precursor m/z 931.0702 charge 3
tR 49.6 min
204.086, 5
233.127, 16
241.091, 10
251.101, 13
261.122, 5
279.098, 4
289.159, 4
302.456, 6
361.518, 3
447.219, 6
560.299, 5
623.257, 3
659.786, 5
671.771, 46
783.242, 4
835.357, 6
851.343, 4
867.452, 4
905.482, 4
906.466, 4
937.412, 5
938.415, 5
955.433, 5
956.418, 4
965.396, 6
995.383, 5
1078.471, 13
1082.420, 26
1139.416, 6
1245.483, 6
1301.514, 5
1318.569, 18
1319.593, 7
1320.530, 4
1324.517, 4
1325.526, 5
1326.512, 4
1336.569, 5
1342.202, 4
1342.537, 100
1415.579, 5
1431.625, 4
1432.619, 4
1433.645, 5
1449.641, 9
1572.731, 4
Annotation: [(447.22, "y4+"), (560.30, "y5+ +I"), (835.36, "y7+ +C[Carbamidomethyl]D"), (995.38, "y8+ +C[Carbamidomethyl]"), (1082.42, "y9+ +S"), (1245.48, "y10+ +Y"), (623.26, "y10++"), (1342.54, "y11+ +P"), (671.77, "y11++"), (279.10, "b2+ +DY"), (851.34, "b7+"), (965.40, "b8+ +N"), (1078.47, "b9+ +I"), (1336.57, "b12+ +NGS"), (1449.64, "b13+ +I"), (1324.52, "y11-H2O+"), (1325.53, "y11-NH3+"), (1318.57, "b12-H2O+"), (659.79, "b12-H2O++"), (1431.63, "b13-H2O+"), (1432.62, "b13-NH3+"), (251.10, "a2+"), (233.13, "int. PY-CO"), (261.12, "int. PY"), (783.24, "int. PYSC[Carbamidomethyl]C[Carbamidomethyl]D")]
Interpretation: DYTNNDKNINGSIPYSC[Carbamidomethyl]C[Carbamidomethyl]DINEGK
Certainty: 99%
Formula: C114H175N33O45S2
Error: +0.9 ppm
Intensity explained: 76%
Bonds covered: 12 of 23
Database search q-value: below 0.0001
From protein: Tetraspanin (100117457, A0A7M7HIT4)
Residues: 154-177
Taxon: Nasonia vitripennis
Stretches of unproven order: D1-Y2, T3-K7, N10-S12, C18-D19, N21-K24

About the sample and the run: Species sampled: Nasonia vitripennis. Proteins were proteolysed with trypsin. Instrument | Q Exactive HF.